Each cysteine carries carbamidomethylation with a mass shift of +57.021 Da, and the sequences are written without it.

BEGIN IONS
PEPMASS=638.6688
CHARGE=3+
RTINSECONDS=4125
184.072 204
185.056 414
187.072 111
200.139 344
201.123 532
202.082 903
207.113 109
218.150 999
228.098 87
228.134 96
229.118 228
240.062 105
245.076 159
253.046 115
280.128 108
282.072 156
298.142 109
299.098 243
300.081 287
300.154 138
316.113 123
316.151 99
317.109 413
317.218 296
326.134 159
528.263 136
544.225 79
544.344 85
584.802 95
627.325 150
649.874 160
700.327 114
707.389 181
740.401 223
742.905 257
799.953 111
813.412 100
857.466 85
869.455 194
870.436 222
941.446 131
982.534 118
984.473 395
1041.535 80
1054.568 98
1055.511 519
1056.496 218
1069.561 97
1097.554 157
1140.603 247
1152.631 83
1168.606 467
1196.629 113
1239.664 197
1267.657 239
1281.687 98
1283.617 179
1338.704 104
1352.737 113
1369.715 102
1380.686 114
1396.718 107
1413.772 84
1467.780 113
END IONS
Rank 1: NSDLADEIDRLQNLVAK
Match confidence: 99%
Modifications: none
Elemental formula: C80H136N24O30
Share of listed intensity explained: 51%
Backbone bonds with an ion: 8 of 16
From protein: Flagellar attachment zone protein (LMXM_33_0690, E9B4N8)
Position in protein: 609-625
Taxon: Leishmania mexicana
Stretches of unproven order: N1-S2, E7-Q12, N13-L14, A16-K17
Ion assignments:
| m/z | ion |
|---|---|
| 184.072 | b2-18 |
| 185.056 | b2-17 |
| 187.072 | internal AD |
| 200.139 | y2-18 |
| 201.123 | y2-17 |
| 202.082 | b2 |
| 218.150 | y2 |
| 228.134 | internal NL |
| 229.118 | internal DL |
| 245.076 | internal DE |
| 298.142 | internal SDL-18 |
| 299.098 | b3-18 |
| 300.081 | b3-17 |
| 300.154 | internal DLA |
| 316.113 | internal ADE |
| 316.151 | internal SDL |
| 317.109 | b3 |
| 317.218 | y3 |
| 544.344 | y5 |
| 649.874 | y11(2+) |
| 707.389 | y12(2+) |
| 742.905 | y13(2+) |
| 1413.772 | y12 |
| 1467.780 | y13-17 |

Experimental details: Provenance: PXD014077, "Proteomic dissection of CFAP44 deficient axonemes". Organism(s): Leishmania mexicana MHOM/GT/2001/U1103. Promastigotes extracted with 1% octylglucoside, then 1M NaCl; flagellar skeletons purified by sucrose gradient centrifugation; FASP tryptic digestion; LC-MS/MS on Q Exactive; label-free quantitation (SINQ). The sample: strain: MHOM/GT/2001/U1103 Cas9 T7; material: flagellar skeletons (axonemes) of promastigotes; genotype: parental (Cas9 T7); extract: detergent- and salt-insoluble flagellar skeleton fraction. Digestion: trypsin. The peptide ions were fragmented by HCD; the mass spectrometer was Q Exactive.